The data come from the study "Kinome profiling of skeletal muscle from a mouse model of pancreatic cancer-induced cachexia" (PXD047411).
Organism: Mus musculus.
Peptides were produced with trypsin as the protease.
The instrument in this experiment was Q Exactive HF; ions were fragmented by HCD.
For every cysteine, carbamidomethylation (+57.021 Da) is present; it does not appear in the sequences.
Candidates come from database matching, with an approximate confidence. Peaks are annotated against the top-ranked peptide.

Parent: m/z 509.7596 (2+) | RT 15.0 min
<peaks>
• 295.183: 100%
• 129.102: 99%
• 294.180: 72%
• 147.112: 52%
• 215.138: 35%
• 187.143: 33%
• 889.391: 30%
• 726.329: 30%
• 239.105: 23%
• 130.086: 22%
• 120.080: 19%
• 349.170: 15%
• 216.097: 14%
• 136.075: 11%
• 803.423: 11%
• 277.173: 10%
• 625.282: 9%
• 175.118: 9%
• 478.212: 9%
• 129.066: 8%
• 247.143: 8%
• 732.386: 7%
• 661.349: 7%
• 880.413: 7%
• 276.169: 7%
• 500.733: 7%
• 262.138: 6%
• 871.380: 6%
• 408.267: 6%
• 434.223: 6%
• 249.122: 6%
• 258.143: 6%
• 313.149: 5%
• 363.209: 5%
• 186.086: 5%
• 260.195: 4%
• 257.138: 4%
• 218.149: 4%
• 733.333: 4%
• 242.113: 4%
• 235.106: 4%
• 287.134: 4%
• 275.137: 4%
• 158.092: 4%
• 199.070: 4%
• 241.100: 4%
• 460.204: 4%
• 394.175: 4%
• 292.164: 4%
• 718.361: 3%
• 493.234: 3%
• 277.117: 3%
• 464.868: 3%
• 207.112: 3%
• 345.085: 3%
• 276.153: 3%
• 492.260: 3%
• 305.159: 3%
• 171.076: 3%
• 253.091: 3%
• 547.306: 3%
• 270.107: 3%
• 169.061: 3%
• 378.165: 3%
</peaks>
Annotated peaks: y1 = 147.112, y2 = 218.149, y4 = 434.223, y5 = 547.306, y6 = 661.349, y7 = 732.386, y8 = 803.423, b2 = 216.097, b3 = 287.134, y1-H2O = 129.102, y1-NH3 = 130.086, b2-NH3 = 199.070, b3-NH3 = 270.107
Putative peptide: TNAANLSEAK (confidence 99%)
Modified residues: none
Theoretical neutral mass: 1017.5091 Da
Backbone bonds with an ion: 7 of 9
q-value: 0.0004
Organism: Mus musculus
Neutral mass: 1017.505 Da
Order not fixed by the main ion series: T1-N2, S7-E8
Probably co-isolated: KYTFESDK (2+, m/z 509.25): y2 = 262.138, b2 = 292.164, y3 = 349.170, y4 = 478.212, y5 = 625.282, y6 = 726.329, b7 = 871.380, y7 = 889.391